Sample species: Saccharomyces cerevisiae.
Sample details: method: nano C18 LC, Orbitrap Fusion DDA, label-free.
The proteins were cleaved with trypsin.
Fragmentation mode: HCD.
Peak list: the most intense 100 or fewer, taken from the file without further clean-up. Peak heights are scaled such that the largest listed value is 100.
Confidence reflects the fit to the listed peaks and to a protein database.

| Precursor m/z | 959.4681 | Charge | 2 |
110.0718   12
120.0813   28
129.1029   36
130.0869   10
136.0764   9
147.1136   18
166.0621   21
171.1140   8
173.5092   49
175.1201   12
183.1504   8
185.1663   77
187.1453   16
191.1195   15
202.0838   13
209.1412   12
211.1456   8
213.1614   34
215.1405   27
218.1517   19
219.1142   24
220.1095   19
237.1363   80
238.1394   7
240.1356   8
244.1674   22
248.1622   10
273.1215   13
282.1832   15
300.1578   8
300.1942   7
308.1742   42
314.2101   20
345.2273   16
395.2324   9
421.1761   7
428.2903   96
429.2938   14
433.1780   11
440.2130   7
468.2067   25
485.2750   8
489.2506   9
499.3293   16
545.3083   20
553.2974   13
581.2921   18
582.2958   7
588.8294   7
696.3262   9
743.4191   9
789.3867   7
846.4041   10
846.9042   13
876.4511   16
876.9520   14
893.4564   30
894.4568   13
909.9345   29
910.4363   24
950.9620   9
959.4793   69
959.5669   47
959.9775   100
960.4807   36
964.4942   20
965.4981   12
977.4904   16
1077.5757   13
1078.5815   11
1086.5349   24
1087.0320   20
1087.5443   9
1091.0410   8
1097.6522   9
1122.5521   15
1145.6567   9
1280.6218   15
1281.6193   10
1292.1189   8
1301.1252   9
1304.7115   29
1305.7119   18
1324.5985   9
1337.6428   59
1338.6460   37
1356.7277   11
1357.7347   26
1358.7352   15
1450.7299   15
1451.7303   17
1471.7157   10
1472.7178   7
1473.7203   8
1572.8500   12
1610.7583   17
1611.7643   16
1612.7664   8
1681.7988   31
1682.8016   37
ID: VHAC[Carbamidomethyl]IGGTSFVEDAEGLR (confidence 99%)
Mods: carbamidomethylation on C4
Formula: C81H128N24O28S
Calculated mass: 1916.9051 Da
Precursor mass error: +8.6 ppm
Intensity explained: 32%
Bonds covered: 11 of 17
Observed mass: 1916.922 Da
Annotation: imm H (110.0718), imm F (120.0813), y1+ (175.1201), a2+ (209.1412), b2+ (237.1363), b2+ M+1 (238.1394), int EGL (300.1578), b3+ (308.1742), y3+ (345.2273), a4+ (440.2130), b4+ (468.2067), y5+ (545.3083), a5+ (553.2974), b5+ (581.2921), b5+ M+1 (582.2958), y7+ (789.3867), y17++ (909.9345), y17++ M+1 (910.4363), prec-NH3++ (950.9620), y10+ (1122.5521), y12+ (1280.6218), y12+ M+1 (1281.6193), y13+ (1337.6428), y13+ M+1 (1338.6460), y14+ (1450.7299), y14+ M+1 (1451.7303), y15+ (1610.7583), y15+ M+1 (1611.7643), y15+ M+2 (1612.7664), y16+ (1681.7988), y16+ M+1 (1682.8016)